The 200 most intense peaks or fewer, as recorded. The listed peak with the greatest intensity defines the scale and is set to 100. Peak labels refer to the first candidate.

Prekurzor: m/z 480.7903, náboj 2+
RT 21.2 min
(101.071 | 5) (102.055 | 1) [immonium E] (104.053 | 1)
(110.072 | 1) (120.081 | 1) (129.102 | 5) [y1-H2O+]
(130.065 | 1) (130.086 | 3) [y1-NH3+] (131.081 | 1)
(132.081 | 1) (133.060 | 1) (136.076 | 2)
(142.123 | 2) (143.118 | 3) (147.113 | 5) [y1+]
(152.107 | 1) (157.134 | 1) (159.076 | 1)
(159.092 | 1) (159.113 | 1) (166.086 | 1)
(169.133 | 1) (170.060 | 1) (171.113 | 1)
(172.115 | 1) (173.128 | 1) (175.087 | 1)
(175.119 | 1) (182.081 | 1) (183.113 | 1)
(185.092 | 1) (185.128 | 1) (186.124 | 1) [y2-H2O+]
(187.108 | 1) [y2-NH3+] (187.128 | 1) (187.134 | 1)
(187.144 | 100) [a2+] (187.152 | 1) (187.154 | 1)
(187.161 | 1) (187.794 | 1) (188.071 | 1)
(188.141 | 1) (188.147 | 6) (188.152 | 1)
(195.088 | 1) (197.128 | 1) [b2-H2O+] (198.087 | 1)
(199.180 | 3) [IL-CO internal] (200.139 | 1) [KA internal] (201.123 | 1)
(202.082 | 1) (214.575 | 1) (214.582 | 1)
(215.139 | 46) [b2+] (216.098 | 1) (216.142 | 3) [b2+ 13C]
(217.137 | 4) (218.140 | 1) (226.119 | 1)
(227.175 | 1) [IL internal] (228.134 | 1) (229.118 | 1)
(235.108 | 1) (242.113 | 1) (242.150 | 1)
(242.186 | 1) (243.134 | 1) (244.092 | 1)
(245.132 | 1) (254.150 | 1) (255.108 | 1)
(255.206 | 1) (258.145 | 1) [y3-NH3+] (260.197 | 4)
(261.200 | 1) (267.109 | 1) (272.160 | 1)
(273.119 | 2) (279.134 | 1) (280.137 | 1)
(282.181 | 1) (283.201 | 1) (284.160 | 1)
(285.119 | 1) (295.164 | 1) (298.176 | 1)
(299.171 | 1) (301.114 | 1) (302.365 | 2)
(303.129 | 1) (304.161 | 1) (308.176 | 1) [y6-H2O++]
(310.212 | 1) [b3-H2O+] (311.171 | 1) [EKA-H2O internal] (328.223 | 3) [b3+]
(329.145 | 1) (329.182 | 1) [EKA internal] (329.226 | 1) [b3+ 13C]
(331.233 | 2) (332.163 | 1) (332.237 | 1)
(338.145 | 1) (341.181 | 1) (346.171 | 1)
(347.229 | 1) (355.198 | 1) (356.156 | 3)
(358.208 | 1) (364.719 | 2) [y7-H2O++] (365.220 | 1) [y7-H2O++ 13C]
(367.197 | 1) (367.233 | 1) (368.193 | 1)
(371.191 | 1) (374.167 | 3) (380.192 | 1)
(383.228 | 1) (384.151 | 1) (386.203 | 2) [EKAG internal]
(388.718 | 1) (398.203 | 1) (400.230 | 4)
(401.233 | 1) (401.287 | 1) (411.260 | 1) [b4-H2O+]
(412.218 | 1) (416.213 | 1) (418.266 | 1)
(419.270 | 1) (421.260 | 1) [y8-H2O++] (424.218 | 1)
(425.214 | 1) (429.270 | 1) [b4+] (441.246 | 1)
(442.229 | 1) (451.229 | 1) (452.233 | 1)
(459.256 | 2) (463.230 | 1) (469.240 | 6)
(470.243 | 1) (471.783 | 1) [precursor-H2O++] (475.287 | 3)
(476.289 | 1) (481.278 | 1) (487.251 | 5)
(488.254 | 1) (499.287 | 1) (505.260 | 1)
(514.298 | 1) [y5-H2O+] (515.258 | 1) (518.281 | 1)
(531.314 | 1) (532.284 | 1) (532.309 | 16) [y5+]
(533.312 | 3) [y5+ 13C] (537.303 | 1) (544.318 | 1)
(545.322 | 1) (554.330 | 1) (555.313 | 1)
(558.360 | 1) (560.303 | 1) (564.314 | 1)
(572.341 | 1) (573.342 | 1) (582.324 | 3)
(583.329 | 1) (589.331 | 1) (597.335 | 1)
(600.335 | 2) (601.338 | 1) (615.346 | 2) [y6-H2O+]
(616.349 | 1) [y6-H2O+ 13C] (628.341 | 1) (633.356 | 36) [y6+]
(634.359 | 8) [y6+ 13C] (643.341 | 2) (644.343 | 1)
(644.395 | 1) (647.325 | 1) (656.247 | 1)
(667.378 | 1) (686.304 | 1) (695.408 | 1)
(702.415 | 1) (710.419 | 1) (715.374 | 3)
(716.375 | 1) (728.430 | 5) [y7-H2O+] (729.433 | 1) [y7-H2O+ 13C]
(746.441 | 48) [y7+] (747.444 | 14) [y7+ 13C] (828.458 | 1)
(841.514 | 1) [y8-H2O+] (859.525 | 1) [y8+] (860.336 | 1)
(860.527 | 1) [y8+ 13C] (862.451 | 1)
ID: TILTEKAGK
Confidence in the match: very strong
Mods: none
Molecular formula: C42H77N11O14
Calculated mass: 959.5651 Da
Precursor mass error: +0.9 ppm
Explained intensity: 71%
Bond coverage: 5 of 8
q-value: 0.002
Protein's organism: Legionella pneumophila
Precursor neutral mass: 959.566 Da
Order not fixed by the main ion series: E5-G8

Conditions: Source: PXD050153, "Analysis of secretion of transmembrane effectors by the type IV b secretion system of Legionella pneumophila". organism=Legionella pneumophila. Cleavage enzyme: trypsin. Data were collected with HCD fragmentation on Q Exactive.